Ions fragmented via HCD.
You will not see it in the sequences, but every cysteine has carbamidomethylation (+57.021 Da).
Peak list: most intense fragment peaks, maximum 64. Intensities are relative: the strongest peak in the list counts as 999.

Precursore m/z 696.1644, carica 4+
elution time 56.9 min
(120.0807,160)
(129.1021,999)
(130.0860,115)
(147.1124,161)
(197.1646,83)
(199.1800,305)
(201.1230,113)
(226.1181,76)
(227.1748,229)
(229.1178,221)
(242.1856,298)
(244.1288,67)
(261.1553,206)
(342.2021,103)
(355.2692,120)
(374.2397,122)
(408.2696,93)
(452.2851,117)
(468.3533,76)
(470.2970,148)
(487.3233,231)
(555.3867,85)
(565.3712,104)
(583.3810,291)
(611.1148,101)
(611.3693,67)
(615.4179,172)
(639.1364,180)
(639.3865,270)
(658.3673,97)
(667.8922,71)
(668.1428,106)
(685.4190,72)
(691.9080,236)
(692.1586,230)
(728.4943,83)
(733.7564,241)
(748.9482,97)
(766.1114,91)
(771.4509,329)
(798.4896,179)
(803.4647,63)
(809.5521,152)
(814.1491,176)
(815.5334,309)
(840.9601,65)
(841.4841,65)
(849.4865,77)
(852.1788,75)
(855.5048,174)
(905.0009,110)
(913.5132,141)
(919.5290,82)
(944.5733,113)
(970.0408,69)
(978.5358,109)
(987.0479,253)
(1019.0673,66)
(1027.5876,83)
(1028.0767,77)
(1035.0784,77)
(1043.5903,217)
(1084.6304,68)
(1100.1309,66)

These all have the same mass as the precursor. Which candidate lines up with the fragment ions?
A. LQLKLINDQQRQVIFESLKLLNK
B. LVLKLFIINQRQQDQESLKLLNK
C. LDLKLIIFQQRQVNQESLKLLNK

C

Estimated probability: 0.99
Peak assignments:
- y1-H2O+, 129.1021
- y19+++, 771.4509
- y7+, 815.5334
- int LI-CO, 199.1800
- int LK, 242.1856
- b5+, 583.3810
- y21++++ iso1, 639.3865
- y16++, 987.0479
- y18+++, 733.7564
- precursor-NH3++++, 691.9080
- y4+, 487.3233
- precursor-NH3++++ iso1, 692.1586
- int LI, 227.1748
- b2+, 229.1178
- y17++, 1043.5903
- y2+, 261.1553
- y21++++, 639.1364
- b13++, 798.4896
- y20+++, 814.1491
- b14++, 855.5048
- y5+, 615.4179
- y1+, 147.1124
- immonium F, 120.0807
- b7+, 809.5521
- b4+, 470.2970
- y15++, 913.5132
- y3+, 374.2397
- int LKL, 355.2692
- b4-H2O+, 452.2851
- y1-NH3+, 130.0860
- a2+, 201.1230
- y8+, 944.5733
- y15-NH3++, 905.0009
- y16-NH3++, 978.5358
- y22++++ iso1, 668.1428
- b5-H2O+, 565.3712
- b3+, 342.2021
- b12++, 748.9482
- y16+++, 658.3673
- y7++, 408.2696
- a5+, 555.3867
- y6+, 728.4943
- b15++, 919.5290
- y14++, 849.4865
- y17-NH3++, 1035.0784
- int LKLI, 468.3533
- y22++++, 667.8922
- y2-NH3+, 244.1288
- b17-NH3++, 1019.0673
- y18++, 1100.1309
- b20+++, 803.4647